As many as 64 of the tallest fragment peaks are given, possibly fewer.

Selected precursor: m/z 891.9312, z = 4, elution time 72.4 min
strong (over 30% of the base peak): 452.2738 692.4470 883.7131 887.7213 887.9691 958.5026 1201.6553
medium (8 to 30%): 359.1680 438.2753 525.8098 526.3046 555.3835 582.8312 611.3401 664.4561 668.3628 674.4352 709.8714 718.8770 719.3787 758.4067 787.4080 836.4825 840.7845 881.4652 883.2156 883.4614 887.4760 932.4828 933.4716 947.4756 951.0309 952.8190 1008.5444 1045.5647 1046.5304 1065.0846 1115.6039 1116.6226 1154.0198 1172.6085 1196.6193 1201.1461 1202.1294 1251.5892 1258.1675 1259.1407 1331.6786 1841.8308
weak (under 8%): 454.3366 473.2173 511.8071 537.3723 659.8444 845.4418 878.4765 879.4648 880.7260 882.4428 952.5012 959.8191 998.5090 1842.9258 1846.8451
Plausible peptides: {"SSLKEIEPNLFADEDSPVHGDILEFHGPEGTGK": "45%", "APGARGPGPEGGGGGSYFSGQGSDTGASLKLASSELER": "15%", "HQTTHGQTGDTTEHGHPSHGQTIQTGSRTTGRR": "5%", "anything else": "35%"}
The fragments do not clearly separate these candidates.
Annotation, taking the likeliest candidate: y22++ at 1154.0198, b7 at 787.4080, b9 at 998.5090

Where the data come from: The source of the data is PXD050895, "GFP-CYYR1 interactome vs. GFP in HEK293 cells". The sample was sourced from Homo sapiens. The study asks which proteins interact with the previously uncharacterised protein CYYR1. HEK293 cells were transfected with GFP-CYYR1 or GFP alone, and lysates were purified on GFP-Trap resin and compared by label-free quantitative proteomics, with five biological replicates per condition. Sample details: strain: HEK293; material: cell lysate; extract: GFP-Trap affinity pull-down. Digest: trypsin. The mass spectrometer used was Q Exactive HF-X, with HCD as the fragmentation method.